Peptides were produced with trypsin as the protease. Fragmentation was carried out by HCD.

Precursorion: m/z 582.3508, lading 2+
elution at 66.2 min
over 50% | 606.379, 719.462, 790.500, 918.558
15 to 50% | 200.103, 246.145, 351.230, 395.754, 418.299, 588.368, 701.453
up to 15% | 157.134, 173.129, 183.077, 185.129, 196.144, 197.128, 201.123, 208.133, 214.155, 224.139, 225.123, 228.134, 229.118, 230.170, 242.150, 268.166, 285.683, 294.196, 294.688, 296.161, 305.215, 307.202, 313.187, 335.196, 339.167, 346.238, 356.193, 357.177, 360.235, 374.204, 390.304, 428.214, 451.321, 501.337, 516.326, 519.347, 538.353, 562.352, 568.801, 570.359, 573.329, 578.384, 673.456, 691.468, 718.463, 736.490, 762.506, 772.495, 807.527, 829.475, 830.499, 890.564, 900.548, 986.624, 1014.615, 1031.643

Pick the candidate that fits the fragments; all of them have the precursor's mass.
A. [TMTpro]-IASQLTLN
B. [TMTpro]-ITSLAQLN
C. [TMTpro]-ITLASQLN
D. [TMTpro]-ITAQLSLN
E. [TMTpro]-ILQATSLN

B.

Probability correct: 99%
Peaks accounted for: 246.145 y2, 374.204 y3, 418.299 b1, 519.347 b2, 606.379 b3, 719.462 b4, 790.500 b5, 918.558 b6, 1031.643 b7, 228.134 y2-H2O, 229.118 y2-NH3, 356.193 y3-H2O, 357.177 y3-NH3, 428.214 y4-NH3, 501.337 b2-H2O, 588.368 b3-H2O, 701.453 b4-H2O, 772.495 b5-H2O, 900.548 b6-H2O, 1014.615 b7-NH3, 390.304 a1, 578.384 a3, 691.468 a4, 762.506 a5, 890.564 a6, 157.134 internal LA-CO, 173.129 internal SL-CO, 185.129 internal LA, 200.103 internal AQ, 201.123 internal SL, 214.155 internal QL-CO, 242.150 internal QL, 313.187 internal LAQ, 305.215 whole tag